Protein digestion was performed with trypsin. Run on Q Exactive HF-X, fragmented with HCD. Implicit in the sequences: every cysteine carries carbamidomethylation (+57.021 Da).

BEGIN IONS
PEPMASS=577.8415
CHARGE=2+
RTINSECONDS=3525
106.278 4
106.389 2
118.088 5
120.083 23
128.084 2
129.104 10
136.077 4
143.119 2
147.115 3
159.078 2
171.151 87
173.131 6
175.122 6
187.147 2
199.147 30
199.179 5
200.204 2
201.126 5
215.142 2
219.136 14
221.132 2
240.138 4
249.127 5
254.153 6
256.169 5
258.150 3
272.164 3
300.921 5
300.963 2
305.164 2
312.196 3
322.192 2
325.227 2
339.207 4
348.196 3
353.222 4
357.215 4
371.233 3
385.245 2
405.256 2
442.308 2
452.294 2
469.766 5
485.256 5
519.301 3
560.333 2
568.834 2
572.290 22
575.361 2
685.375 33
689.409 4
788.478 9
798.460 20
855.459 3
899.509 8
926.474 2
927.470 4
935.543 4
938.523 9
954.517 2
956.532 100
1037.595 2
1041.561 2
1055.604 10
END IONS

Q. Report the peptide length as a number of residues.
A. Number of residues: 10.

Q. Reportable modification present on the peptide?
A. No reportable modification.

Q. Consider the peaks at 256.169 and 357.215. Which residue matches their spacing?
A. The residue matching the gap of 101.046 is threonine (T), residue mass 101.048.

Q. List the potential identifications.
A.
1. VVGTLLSYFR | 0.99

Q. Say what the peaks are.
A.
120.083	imm. F
136.077	imm. Y
159.078	internal GT
171.151	a2
173.131	internal LS-CO
175.122	y1
187.147	internal TL-CO
199.147	b2
201.126	internal LS
215.142	internal TL
240.138	internal VGT-H2O
254.153	internal GTL-H2O
256.169	b3
258.150	internal VGT
272.164	internal GTL
305.164	y2-NH3
322.192	y2
339.207	b4-H2O
357.215	b4
371.233	internal VGTL
452.294	b5-H2O
469.766	y8-H2O^2
485.256	y3
519.301	y9-H2O^2
568.834	prec-H2O^2
572.290	y4
685.375	y5
798.460	y6
899.509	y7
938.523	y8-H2O
956.532	y8
1037.595	y9-H2O
1055.604	y9

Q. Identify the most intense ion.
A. The peak at m/z 956.532 is the ion y8, which here means the last 8 residues (GTLLSYFR), charge 1+.

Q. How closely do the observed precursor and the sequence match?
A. The deviation from the calculated m/z of 577.8320 is +16.4 ppm.

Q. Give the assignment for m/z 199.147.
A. The annotation at m/z 199.147 is b2, which stands for the first 2 residues (VV), charge 1+.